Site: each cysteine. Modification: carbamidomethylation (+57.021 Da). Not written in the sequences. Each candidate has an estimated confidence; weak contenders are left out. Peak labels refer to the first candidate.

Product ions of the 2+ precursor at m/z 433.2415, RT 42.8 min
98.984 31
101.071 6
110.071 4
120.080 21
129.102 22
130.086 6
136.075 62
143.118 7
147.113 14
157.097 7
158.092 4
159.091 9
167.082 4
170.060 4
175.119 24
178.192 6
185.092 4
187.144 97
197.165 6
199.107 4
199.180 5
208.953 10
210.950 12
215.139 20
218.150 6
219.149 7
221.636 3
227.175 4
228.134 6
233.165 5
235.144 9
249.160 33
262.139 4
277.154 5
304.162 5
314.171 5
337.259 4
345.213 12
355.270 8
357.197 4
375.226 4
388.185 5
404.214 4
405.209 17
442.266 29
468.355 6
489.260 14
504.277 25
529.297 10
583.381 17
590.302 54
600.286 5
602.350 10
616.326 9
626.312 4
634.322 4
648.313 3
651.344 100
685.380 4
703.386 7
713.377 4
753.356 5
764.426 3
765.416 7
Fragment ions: 175.12 is y1 +R | 304.16 is y2 +E | 405.21 is y3 +T | 504.28 is y4 +V | 651.34 is y5 +F | 764.43 is y6 +L | 215.14 is b2 +TL | 158.09 is y1-17 | 388.19 is y3-17 | 634.32 is y5-17 | 187.14 is a2 | 120.08 is immonium F
Call: TLFVTER
Assignment confidence: very strong
PTMs: none
Chemical formula: C39H64N10O12
Monoisotopic mass: 864.4705 Da
Mass error: -2.4 ppm
Intensity explained: 38%
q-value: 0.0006
Source protein: Sideroflexin-5 (SFXN5, Q8TD22)
Protein positions: 52-58
Neutral mass: 864.468 Da
Stretches of unproven order: none
Probably mixed in: KLLLDPSSPPTK (3+, m/z 432.59): 147.11 is y1 | 345.21 is y3 | 355.27 is b3 | 442.27 is y4 | 468.36 is b4 | 529.30 is y5 | 583.38 is b5 | 616.33 is y6 | 713.38 is y7

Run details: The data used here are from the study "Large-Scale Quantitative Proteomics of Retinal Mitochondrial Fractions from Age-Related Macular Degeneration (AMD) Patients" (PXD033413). Sample organism: Homo sapiens. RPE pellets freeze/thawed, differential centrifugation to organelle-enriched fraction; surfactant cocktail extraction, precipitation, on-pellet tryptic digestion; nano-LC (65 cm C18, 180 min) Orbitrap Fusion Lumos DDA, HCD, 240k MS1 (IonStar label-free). Conditions of this sample: material: retinal pigment epithelium, organelle-enriched fraction; clinical group: early AMD (Minnesota Grading System stage 2). Protease: trypsin. The mass spectrometer used for acquisition was Orbitrap Fusion Lumos.